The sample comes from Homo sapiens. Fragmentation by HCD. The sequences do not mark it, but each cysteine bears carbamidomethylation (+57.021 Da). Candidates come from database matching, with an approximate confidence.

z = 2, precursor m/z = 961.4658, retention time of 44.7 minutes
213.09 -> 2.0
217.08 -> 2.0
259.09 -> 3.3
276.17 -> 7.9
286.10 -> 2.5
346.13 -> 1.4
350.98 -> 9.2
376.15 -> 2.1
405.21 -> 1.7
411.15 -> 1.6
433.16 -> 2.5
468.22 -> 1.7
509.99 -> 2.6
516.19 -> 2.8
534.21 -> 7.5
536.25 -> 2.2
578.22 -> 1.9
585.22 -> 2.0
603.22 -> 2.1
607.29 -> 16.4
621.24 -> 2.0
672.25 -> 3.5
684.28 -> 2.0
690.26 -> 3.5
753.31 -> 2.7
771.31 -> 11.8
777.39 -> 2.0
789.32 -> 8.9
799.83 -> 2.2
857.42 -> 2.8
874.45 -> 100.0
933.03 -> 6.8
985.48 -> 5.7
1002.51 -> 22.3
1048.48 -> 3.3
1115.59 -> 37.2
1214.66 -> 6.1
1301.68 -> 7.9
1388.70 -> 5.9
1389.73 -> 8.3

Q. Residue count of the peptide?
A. 18 residues in total.

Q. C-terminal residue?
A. Arginine, written R.

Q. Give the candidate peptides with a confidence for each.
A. SSEETSSVLQPGIAMETR, almost certain, 99%

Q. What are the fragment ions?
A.
- y8, 874.45
- y10, 1115.59
- y9, 1002.51
- y5, 607.29
- b8-H2O, 789.32
- y2, 276.17
- y12, 1301.68
- b5, 534.21
- y11, 1214.66
- y13, 1388.70
- y9-NH3, 985.48
- b7-H2O, 690.26
- b10, 1048.48
- int EE, 259.09
- y8-NH3, 857.42
- b5-H2O, 516.19
- b4, 433.16
- b3-H2O, 286.10
- y4, 536.25
- b6-H2O, 603.22
- int SE, 217.08
- b6, 621.24
- y7, 777.39
- y3, 405.21

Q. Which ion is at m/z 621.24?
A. The peak at m/z 621.24 is the ion b6, which here means the first 6 residues (SSEETS), charge 1+.